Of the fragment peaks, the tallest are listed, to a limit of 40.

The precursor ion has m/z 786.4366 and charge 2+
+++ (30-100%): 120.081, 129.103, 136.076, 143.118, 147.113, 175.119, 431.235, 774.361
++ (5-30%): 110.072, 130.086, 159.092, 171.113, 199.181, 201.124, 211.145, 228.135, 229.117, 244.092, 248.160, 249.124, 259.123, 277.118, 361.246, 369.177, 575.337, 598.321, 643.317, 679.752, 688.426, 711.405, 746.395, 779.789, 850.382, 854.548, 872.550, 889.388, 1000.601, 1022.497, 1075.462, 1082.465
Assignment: GIGTNEQAIIDVLTK
How sure: 99%
Chemical formula: C68H118N18O24 | Theoretical neutral mass: 1570.8566 Da | Cleavages seen: 9 of 14 | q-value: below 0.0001 | Measured neutral mass: 1570.859 Da | Order taken from the database: G1-I2, T4-E6, A8-I9, D11-V12
Assignments: 147.11: y1, 248.16: y2, 361.25: y3, 575.34: y5, 688.43: y6, 872.55: y8, 1000.60: y9, 171.11: b2, 228.14: b3, 129.10: y1-H2O, 130.09: y1-NH3, 854.55: y8-H2O, 143.12: a2

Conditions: The biological material was derived from Ovis aries. The sample: material: primary lymphatic muscle cells (cultured); medium: DMEM high glucose with 10% fetal bovine serum; pooling: cells pooled from three sheep by leg of origin. Digestion: trypsin. MS/MS acquired on Q Exactive.